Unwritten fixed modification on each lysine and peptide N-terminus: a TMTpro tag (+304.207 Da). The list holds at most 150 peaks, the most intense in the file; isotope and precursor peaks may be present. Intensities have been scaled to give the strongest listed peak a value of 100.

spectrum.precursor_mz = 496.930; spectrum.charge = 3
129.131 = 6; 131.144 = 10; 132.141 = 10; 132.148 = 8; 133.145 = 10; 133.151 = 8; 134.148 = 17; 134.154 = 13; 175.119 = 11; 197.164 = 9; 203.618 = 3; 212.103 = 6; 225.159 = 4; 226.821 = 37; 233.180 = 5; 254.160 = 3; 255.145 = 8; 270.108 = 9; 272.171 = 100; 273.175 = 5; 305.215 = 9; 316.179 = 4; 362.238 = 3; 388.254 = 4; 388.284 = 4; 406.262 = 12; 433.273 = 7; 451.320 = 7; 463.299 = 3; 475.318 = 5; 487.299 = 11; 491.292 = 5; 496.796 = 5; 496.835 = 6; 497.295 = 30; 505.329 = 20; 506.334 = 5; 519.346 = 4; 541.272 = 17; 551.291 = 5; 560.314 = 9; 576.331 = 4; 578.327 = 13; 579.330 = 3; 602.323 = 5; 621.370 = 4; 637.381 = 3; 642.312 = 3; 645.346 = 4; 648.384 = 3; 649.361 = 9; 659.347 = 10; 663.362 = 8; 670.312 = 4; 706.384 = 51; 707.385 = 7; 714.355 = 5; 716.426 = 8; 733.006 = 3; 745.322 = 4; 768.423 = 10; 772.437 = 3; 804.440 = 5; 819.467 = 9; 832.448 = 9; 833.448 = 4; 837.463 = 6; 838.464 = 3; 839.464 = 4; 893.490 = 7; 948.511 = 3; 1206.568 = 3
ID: WSAGIEPGDPR (99%)
Calculated mass: 1487.7693 Da
Bonds covered: 8 of 10
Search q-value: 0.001
Termini: one end was not made by the enzyme
Peak annotations: 272.171 is y2 | 706.384 is b4 | 541.272 is y5 | 134.148 is tag reporter | 134.154 is tag reporter | 578.327 is b2 | 175.119 is y1 | 131.144 is tag reporter | 133.145 is tag reporter | 132.141 is tag reporter | 270.108 is int(PGD) | 305.215 is tag ion | 819.467 is b5 | 649.361 is b3 | 560.314 is b2-H2O | 133.151 is tag reporter | 255.145 is y2-NH3 | 132.148 is tag reporter | 707.385 is b4 iso1 | 129.131 is tag reporter | 273.175 is y2 iso1 | 491.292 is b1 | 621.370 is a3 | 670.312 is y6 | 579.330 is b2 iso1 | 254.160 is y2-H2O | 463.299 is a1 | 948.511 is b6

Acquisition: Peptides were produced with trypsin as the protease. Acquisition instrument: Orbitrap Fusion Lumos.